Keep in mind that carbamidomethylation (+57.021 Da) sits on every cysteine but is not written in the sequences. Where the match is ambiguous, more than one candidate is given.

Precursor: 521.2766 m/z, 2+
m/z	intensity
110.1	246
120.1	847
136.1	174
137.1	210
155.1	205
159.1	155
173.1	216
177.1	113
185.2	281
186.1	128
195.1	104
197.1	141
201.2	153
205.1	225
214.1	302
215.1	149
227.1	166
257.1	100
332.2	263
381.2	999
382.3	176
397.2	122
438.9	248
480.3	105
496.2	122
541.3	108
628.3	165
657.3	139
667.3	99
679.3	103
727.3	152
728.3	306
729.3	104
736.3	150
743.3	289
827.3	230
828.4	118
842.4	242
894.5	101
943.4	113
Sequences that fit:
* FGTGGAAVPEK[Label:13C(6)15N(2)]	99%
Theoretical neutral mass: 1040.5382 Da
Error: +0.4 ppm
Share of listed intensity explained: 29%
Protein: Elongin-A (ELOA, Q14241)
Location: 683-693
Neutral mass: 1040.539 Da
Residues the ladder does not order: G5-A7, P9-E10
Peak assignments:
y1-H2O+	137.1
y1+	155.1
a2+	177.1
b2+	205.1
y3+	381.2
y3+ iso1	382.3
y4+	480.3
y7+	679.3
y8+	736.3
y10+	894.5

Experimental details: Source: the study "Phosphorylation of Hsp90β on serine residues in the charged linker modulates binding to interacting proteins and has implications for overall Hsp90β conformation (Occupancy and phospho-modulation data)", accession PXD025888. organism=Homo sapiens. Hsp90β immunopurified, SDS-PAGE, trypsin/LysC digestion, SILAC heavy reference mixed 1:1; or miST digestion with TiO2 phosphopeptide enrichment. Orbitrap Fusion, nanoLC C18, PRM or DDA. For these measurements the instrument was Orbitrap Fusion. The fragment scans are low resolution (about ±0.5 m/z).